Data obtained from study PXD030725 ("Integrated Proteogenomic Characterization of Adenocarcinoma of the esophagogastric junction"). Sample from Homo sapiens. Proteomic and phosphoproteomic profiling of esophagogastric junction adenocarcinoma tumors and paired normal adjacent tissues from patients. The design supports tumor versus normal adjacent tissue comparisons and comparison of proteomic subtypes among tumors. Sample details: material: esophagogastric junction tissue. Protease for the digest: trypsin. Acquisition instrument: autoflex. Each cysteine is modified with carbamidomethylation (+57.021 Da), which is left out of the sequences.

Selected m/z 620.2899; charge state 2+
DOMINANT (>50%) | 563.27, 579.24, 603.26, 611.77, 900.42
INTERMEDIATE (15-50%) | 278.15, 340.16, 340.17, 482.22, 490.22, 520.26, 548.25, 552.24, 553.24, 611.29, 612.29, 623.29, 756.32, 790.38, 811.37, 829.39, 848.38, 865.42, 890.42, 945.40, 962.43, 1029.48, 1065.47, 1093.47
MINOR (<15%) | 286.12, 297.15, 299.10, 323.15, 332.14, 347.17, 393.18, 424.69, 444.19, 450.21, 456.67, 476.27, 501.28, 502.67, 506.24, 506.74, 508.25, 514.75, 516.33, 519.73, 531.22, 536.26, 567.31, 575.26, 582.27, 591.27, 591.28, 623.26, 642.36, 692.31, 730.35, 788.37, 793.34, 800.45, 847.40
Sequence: NPQAHIEGN(+0.98)MK
Estimated probability: 99%
Molecular formula: C51H82N16O18S
Mass error: -4.9 ppm
Share of listed intensity explained: 51%
Cleavages seen: 10 of 10
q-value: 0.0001
Protein match: GDP-mannose 4,6 dehydratase (GMDS, O60547)
Residues: 71-81
Observed mass: 1238.565 Da
Ion assignments:
m/z 278.15: y2
m/z 297.15: internal PQA
m/z 340.16: b3
m/z 393.18: y3
m/z 450.21: y4
m/z 506.24: y9-NH3(2+)
m/z 506.74: y9-NH3(2+) iso1
m/z 514.75: y9(2+)
m/z 520.26: a5
m/z 531.22: b5-NH3
m/z 548.25: b5
m/z 563.27: y10(2+)
m/z 579.24: y5
m/z 611.29: parent-H2O(2+)
m/z 611.77: parent-NH3(2+)
m/z 790.38: b7
m/z 811.37: y7-H2O
m/z 829.39: y7
m/z 847.40: b8
m/z 900.42: y8
m/z 945.40: b9-NH3
m/z 962.43: b9
m/z 1065.47: a10
m/z 1093.47: b10